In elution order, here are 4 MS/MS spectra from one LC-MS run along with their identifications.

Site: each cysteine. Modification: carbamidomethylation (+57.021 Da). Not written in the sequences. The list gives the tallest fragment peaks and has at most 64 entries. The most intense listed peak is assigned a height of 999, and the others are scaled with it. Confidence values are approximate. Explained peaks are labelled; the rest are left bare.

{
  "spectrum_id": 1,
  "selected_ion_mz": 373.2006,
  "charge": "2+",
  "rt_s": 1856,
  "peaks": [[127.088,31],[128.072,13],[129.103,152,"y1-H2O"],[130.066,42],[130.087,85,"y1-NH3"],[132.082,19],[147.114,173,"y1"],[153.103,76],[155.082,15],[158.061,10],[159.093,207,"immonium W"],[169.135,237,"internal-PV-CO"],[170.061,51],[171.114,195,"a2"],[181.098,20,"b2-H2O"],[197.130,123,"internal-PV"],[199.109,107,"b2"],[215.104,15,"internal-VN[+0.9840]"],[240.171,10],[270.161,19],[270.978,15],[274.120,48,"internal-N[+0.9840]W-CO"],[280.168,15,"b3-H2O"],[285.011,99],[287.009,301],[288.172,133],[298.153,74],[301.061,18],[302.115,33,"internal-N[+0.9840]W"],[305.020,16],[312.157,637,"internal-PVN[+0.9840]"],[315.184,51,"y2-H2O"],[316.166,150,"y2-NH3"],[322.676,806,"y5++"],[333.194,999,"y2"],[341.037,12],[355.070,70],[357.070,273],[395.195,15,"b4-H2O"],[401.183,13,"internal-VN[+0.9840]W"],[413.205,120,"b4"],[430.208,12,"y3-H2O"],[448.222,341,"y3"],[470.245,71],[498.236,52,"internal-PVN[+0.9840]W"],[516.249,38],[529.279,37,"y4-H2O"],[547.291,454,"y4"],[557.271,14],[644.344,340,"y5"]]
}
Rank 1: TPVN[+0.9840]WK
ID confidence: 99%

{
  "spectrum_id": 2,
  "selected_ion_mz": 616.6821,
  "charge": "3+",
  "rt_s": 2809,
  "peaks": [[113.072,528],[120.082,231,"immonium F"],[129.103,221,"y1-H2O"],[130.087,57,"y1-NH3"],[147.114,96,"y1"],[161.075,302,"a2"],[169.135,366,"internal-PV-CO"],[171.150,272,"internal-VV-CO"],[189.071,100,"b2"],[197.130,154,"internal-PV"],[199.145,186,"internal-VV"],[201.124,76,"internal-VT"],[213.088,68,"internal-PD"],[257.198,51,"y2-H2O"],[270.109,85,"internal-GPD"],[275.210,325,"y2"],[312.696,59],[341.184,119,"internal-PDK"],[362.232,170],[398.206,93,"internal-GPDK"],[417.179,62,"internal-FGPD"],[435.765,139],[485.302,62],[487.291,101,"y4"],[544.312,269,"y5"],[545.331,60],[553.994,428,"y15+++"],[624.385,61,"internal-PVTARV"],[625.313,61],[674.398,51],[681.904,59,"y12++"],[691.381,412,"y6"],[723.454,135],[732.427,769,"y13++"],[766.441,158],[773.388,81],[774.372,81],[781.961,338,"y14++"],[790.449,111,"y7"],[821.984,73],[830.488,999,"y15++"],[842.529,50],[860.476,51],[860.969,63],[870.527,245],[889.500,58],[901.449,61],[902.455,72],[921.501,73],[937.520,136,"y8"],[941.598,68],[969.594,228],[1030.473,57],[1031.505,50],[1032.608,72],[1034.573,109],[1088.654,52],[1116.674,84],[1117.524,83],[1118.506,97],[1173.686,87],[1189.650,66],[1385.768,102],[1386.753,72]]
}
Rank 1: GMPVTARVVFVFGPDKK
ID confidence: 99%

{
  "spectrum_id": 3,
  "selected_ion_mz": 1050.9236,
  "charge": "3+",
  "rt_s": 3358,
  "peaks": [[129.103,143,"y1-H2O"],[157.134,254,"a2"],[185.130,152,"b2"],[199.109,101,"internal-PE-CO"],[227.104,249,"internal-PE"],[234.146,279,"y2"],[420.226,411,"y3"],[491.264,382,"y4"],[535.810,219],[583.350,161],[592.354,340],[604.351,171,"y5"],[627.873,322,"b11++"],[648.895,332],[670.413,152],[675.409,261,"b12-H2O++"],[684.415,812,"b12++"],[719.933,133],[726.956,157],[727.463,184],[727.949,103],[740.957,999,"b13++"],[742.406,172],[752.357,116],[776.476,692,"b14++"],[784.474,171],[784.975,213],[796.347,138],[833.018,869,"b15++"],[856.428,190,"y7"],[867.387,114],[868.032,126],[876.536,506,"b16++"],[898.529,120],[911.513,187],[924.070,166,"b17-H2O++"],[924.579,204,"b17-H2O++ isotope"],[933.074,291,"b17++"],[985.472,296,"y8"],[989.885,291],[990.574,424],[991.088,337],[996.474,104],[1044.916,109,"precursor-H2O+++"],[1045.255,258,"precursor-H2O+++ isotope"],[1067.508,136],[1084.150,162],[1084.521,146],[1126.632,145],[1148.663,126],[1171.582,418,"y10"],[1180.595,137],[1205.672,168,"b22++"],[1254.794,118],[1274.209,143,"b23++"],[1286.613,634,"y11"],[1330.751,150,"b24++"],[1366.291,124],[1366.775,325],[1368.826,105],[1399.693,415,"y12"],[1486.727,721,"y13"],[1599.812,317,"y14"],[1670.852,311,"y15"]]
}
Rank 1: LAPEFAKRNVKLIALSIDSVEDHLAWSK
ID confidence: 99%

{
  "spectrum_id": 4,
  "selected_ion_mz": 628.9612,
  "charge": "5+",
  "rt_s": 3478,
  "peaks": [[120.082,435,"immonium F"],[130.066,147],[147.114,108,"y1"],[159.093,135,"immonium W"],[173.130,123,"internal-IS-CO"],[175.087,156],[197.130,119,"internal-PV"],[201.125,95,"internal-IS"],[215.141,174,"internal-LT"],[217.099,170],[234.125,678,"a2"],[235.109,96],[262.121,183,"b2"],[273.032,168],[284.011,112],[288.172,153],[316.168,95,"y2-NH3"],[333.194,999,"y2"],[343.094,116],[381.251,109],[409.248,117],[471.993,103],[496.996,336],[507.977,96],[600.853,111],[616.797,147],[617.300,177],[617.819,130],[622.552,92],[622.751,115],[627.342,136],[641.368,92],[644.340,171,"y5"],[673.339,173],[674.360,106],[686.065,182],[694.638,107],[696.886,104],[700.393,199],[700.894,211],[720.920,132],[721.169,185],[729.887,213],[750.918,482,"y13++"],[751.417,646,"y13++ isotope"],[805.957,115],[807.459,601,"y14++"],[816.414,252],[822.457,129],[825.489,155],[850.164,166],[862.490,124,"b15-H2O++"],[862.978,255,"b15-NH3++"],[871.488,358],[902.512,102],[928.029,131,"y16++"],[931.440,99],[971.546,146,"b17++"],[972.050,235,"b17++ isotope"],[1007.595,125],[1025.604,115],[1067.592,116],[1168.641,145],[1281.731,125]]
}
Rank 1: NFDEILRVVISLQLTAEKRVATPVDWK
ID confidence: 90%

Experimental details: The sample was prepared from Homo sapiens. Proteolysis was carried out with trypsin. How were the ions fragmented? By HCD.